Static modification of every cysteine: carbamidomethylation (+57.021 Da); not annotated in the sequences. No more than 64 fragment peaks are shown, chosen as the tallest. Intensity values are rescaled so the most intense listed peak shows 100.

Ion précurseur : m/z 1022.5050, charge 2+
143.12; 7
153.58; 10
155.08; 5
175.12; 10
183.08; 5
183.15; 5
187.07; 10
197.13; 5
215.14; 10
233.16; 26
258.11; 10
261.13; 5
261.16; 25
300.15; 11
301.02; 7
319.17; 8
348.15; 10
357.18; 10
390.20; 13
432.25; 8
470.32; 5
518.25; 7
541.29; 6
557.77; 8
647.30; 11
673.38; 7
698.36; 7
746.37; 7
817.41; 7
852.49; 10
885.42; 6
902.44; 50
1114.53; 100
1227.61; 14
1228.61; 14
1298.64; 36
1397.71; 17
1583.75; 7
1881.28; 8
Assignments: 175.12: y1 +R, 319.17: y3 +GS, 432.25: y4 +L, 698.36: y6 +HE, 902.44: y8 +GF, 1114.53: y10 +PD, 557.77: y10^2, 1227.61: y11 +I, 1298.64: y12 +A, 1397.71: y13 +V, 1583.75: y15 +GE, 261.16: b2 +LF, 390.20: b3 +E, 518.25: b5 +AG, 647.30: b6 +E, 746.37: b7 +V, 817.41: b8 +A, 885.42: y8-17, 233.16: a2, 187.07: GE internal, 258.11: EAG internal, 300.15: EVA internal, 348.15: FEA internal, 357.18: AGEV internal, 1228.61: y11 isotope
Matches:
1) LFEAGEVAIPDGFHELGSR - 99%
Mods: none
Share of listed intensity explained: 82%
Cleavages seen: 13 of 18
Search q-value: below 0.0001
From protein: phenylalanine--tRNA ligase (pheT, A0A0K2G731)
Residues: 459-477
Protein's organism: Nitrospira moscoviensis
Observed mass: 2042.995 Da
Residues whose order the peaks leave open: L1-F2, P10-D11, G12-F13, H14-E15, G17-S18

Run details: This sample is of Nitrospira moscoviensis origin. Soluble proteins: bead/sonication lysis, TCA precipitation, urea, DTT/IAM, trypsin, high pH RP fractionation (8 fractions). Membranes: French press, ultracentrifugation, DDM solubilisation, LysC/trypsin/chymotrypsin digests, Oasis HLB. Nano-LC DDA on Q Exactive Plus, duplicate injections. Conditions of this sample: run type: fraction series; strain: M-1; genome: NZ_CP011801.1; material: cells; medium: NOB mineral salts medium with nitrite; setting: membrane bioreactor, steady state; extract: soluble protein fraction, high pH reversed-phase fractionated; fraction: high pH fraction 6. Digest: trypsin.